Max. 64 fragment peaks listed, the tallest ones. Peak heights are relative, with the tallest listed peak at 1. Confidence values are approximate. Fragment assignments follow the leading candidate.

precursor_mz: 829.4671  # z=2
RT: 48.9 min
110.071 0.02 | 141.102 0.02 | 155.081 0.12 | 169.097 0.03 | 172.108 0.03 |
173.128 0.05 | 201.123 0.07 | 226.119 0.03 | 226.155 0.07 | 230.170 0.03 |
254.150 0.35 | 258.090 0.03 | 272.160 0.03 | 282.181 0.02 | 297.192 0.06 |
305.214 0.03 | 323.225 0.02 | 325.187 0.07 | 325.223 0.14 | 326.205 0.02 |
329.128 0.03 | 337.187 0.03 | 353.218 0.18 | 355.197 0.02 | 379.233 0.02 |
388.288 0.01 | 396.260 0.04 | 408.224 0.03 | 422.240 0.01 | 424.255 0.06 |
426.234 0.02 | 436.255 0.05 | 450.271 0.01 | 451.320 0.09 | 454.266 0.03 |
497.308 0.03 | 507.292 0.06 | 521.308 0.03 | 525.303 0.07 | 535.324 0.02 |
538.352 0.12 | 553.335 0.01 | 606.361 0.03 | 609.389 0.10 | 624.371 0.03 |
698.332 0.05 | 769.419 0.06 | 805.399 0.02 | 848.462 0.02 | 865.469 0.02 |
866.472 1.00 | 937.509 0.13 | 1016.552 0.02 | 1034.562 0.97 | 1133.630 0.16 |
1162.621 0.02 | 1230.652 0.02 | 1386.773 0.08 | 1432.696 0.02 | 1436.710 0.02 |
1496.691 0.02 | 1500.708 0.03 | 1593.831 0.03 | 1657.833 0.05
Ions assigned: y1 451.32; y2 538.35; y3 609.39; y4 769.42; y5 866.47; y6 937.51; y7 1034.56; y8 1133.63; y11 1386.77; b2 201.12; b3 272.16; b5 426.23; b6 525.30; b7 624.37; y5-H2O 848.46; y7-H2O 1016.55; b3-H2O 254.15; b5-H2O 408.22; b6-H2O 507.29; b7-H2O 606.36; a2 173.13; a6 497.31; int AP-CO 141.10; int PG 155.08; int AP 169.10; int APG 226.12; int PC(cam) 258.09; int VAPG 325.19; int APC(cam) 329.13; int PGVV 353.22; int PGVVP 450.27; int PGVVPA 521.31; whole tag 305.21
Proposed sequence: TVAPGVVPAPC(cam)ASK(tmtpro)
Est. probability: 99%
Other contenders: none close
Chemical formula: C67[13C]7H125N17[15N]2O21S
Monoisotopic mass: 1656.9194 Da
Mass error: +0.2 ppm
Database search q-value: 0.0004
Order not fixed by the main ion series: T1-V2, P4-G5

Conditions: Species: Rattus norvegicus. The digesting enzyme was trypsin. Analysis was carried out on Q Exactive HF.